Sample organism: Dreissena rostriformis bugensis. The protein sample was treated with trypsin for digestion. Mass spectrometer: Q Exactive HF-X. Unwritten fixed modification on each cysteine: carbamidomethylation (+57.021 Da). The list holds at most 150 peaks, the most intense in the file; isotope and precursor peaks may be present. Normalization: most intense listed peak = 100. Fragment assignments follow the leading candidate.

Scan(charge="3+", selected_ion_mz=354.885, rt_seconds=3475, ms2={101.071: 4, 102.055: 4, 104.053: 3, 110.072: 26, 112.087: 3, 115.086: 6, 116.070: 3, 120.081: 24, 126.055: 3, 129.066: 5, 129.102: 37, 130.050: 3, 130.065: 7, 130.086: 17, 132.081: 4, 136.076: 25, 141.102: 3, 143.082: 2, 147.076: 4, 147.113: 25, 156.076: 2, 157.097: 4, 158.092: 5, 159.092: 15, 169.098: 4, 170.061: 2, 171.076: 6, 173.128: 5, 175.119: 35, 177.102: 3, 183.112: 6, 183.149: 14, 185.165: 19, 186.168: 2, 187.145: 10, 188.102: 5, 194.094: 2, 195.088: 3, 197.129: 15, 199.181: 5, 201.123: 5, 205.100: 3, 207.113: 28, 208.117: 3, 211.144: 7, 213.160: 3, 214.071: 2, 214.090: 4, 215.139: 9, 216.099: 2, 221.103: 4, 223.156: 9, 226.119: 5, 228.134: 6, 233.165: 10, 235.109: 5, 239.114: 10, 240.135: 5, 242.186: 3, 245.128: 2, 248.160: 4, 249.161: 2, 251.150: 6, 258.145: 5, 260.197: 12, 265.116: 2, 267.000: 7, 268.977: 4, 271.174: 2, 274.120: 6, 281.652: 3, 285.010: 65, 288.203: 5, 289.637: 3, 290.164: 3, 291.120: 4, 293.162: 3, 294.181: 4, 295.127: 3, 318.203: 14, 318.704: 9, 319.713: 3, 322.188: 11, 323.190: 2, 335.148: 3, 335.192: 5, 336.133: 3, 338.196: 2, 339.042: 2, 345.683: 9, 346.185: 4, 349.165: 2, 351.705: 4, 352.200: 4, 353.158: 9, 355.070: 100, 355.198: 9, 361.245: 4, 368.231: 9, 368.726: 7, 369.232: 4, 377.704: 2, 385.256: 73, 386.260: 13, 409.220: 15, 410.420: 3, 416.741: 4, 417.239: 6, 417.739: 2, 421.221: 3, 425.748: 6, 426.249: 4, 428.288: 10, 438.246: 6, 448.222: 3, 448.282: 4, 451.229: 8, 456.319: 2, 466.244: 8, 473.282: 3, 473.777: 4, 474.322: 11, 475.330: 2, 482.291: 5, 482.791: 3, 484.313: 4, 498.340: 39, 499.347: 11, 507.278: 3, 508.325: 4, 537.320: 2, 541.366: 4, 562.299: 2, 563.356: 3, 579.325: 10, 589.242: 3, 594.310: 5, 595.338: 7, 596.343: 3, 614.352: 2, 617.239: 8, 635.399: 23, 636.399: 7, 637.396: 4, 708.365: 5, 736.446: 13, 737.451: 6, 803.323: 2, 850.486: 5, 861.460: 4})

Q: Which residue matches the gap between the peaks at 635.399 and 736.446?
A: Delta = 101.047; match: threonine (T) (residue mass 101.048).

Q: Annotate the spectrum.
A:
175.12,y1 +R
288.20,y2 +L
385.26,y3 +P
498.34,y4 +I
635.40,y5 +H
318.20,y5²⁺
736.45,y6 +T
368.73,y6²⁺
850.49,y7 +N
425.75,y7²⁺
482.29,y8²⁺ +L
213.16,b2 +VL
158.09,y1-NH3
271.17,y2-NH3
368.23,y3-NH3
416.74,y7-H2O²⁺
417.24,y7-NH3²⁺
473.28,y8-H2O²⁺
473.78,y8-NH3²⁺
185.17,a2
335.15,int. NTH-H2O
352.20,int. THI
353.16,int. NTH
466.24,int. LNTH
110.07,Imm-H
112.09,Imm-R-NH3
186.17,a2 iso1
318.70,y5²⁺ iso1
369.23,y6²⁺ iso1
386.26,y3 iso1
417.74,y7-NH3²⁺ iso1
426.25,y7²⁺ iso1
482.79,y8²⁺ iso1
499.35,y4 iso1
636.40,y5 iso1
737.45,y6 iso1

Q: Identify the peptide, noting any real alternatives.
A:
1. VLNTHIPLR: confident